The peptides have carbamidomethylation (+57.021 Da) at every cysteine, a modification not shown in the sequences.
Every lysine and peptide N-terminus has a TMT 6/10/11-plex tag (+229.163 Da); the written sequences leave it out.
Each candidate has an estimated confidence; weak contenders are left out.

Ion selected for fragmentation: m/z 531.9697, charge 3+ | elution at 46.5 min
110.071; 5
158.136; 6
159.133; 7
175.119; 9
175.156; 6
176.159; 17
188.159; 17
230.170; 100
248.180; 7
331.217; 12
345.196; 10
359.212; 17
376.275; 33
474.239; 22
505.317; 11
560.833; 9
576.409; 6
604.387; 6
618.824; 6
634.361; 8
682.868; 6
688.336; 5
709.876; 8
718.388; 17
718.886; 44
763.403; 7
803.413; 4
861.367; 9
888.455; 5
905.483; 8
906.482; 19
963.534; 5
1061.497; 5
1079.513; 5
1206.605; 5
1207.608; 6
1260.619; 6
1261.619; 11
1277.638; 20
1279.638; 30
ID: EDKEEEK 0.99
Mods: only the fixed ones | Formula: C60[13C]12H119N12[15N]3O24 | Theoretical neutral mass: 1592.8866 Da | Share of listed intensity explained: 41% | Cleavages seen: 6 of 6 | Measured neutral mass: 1592.887 Da | Order not fixed by the main ion series: none
Peak assignments: y1 +K = 376.275, y2 +E = 505.317, y3 +E = 634.361, y4 +E = 763.403, y5^2+ +K = 560.833, b1 +E = 359.212, b2 +D = 474.239, a1 = 331.217, cleaved tag = 230.170

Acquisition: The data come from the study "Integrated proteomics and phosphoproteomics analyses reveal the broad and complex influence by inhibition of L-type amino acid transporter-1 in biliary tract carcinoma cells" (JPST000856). Material from Homo sapiens was analysed. The sample: strain: KKU-100; material: biliary tract cancer cells; extract: whole proteome. Cleavage enzyme: trypsin. Instrument for these spectra: Q Exactive.